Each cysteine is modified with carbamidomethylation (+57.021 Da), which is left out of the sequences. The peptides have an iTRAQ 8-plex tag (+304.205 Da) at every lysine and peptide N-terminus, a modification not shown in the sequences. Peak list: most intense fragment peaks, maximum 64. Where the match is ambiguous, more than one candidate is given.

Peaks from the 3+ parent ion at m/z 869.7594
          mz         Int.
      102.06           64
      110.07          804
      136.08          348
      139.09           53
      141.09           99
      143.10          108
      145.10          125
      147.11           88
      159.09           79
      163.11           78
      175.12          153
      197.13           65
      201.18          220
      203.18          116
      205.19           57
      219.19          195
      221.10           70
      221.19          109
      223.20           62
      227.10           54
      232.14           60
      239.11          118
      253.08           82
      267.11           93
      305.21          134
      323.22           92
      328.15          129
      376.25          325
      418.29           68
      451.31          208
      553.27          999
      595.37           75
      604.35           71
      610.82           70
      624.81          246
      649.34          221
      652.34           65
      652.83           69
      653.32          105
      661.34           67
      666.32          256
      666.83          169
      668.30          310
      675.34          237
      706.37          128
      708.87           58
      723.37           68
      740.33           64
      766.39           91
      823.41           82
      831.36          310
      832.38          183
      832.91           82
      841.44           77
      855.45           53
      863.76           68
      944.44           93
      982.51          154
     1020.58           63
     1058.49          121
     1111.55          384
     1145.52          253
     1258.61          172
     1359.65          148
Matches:
1. ATGDGYLEHTLSNIYN[Deamidated]SAYGR (99%)
Elemental formula: C107[13C]7H171N30[15N]O39
Theoretical neutral mass: 2606.2556 Da
Error: +0.3 ppm
Matched intensity: 61%
Bond coverage: 15 of 20
From protein: Protein containing Polysaccharide lyase family 8, central (C7M84_023749, A0A3R7QLT7)
Observed mass: 2606.256 Da
Order not fixed by the main ion series: T2-D4, Y6-L7, S17-Y19
Marked peaks: Imm-E = 102.06 | Imm-H = 110.07 | Imm-Y = 136.08 | y1 = 175.12 | internal HT-H2O = 221.10 | y2 = 232.14 | internal HT = 239.11 | internal EH = 267.11 | b1 = 376.25 | y5 = 553.27 | b9^2+ = 624.81 | b4 = 649.34 | y6 = 668.30 | b10^2+ = 675.34 | b5 = 706.37 | b12-H2O^2+ = 766.39 | b13-H2O^2+ = 823.41 | y7 = 831.36 | p-H2O^3+ = 863.76 | y8 = 944.44 | b7 = 982.51 | y9 = 1058.49 | b8 = 1111.55 | y10 = 1145.52 | y11 = 1258.61 | y12 = 1359.65

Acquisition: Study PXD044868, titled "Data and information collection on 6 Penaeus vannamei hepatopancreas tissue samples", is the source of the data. Organism: Penaeus vannamei. Conditions of this sample: material: hepatopancreas; treatment: white spot syndrome virus infection; time: 12 h post infection. Proteins were proteolysed with trypsin. Data were collected on Q Exactive HF.